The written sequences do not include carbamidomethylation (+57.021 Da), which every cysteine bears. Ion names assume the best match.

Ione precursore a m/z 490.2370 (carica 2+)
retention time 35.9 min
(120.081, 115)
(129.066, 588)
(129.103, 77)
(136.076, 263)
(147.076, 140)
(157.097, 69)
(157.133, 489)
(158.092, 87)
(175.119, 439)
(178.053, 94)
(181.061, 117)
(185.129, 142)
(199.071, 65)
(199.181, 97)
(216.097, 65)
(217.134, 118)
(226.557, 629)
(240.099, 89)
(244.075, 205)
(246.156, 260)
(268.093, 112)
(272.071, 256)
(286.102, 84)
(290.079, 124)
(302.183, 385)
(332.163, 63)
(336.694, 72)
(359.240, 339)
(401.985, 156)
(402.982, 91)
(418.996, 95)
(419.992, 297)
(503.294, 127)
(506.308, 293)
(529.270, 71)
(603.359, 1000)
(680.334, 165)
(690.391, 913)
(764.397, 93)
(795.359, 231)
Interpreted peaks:
| m/z | ion |
|---|---|
| 175.119 | y1 |
| 246.156 | y2 |
| 359.240 | y3 |
| 506.308 | y4 |
| 603.359 | y5 |
| 302.183 | y5^2+ |
| 690.391 | y6 |
| 290.079 | b2 |
| 158.092 | y1-NH3 |
| 336.694 | y6-H2O^2+ |
| 272.071 | b2-H2O |
| 157.133 | int. LA-CO |
| 185.129 | int. LA |
| 120.081 | imm(F) |
Peptide call: ECSPFLAR (0.99)
Mods: only the fixed ones; Chemical formula: C42H66N12O13S; Precursor error: +0.1 ppm; Explained intensity: 54%; Bond coverage: 6 of 7; Residues the ladder does not order: E1-C2

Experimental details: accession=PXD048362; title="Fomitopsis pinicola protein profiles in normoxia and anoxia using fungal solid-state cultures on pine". organism=Fomitopsis pinicola. Digestion: trypsin. Instrument | Orbitrap Exploris 480.